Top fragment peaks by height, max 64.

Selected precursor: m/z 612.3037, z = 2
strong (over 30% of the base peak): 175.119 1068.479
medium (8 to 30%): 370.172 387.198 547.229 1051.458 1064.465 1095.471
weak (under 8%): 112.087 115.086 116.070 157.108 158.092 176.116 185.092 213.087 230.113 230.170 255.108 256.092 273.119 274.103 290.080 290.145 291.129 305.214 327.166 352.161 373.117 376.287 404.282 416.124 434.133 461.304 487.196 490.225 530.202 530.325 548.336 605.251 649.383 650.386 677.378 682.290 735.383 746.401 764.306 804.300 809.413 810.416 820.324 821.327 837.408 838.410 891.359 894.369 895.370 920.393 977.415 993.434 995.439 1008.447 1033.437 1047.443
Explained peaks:
| m/z | ion |
|---|---|
| 175.119 | y1 |
| 290.145 | y2 |
| 387.198 | y3 |
| 547.229 | y4 |
| 820.324 | y7 |
| 404.282 | b1 |
| 461.304 | b2 |
| 548.336 | b3 |
| 677.378 | b4 |
| 837.408 | b5 |
| 157.108 | y1-H2O |
| 158.092 | y1-NH3 |
| 273.119 | y2-NH3 |
| 370.172 | y3-NH3 |
| 530.202 | y4-NH3 |
| 530.325 | b3-H2O |
| 376.287 | a1 |
| 649.383 | a4 |
| 809.413 | a5 |
| 256.092 | int. GSE-H2O |
| 274.103 | int. GSE |
| 373.117 | int. C(cam)PD |
| 434.133 | int. GSEC(cam) |
| 112.087 | immonium R-NH3 |
| 305.214 | cleaved tag |
Top candidate: (tmtpro)-VGSEC(cam)PDR (99%)
Modified residues: a TMTpro tag on the N-terminus and carbamidomethylation on C5; Theoretical neutral mass: 1222.5937 Da; Precursor mass error: -0.7 ppm; Explained intensity: 38%; Cleavages seen: 7 of 7; From protein: Polyadenylate-binding protein (Pabpc4, Q6PHQ9); Protein's organism: Mus musculus; Measured neutral mass: 1222.593 Da; Order not shown by the fragments: none

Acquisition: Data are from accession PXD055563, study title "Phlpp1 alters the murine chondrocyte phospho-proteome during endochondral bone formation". In terms of species, the sample is from Mus musculus. Sample conditions: material: chondrocytes; extract: total protein (unenriched); fraction: 02. The enzyme used for digestion was trypsin. Note that the instrument was Orbitrap Fusion Lumos.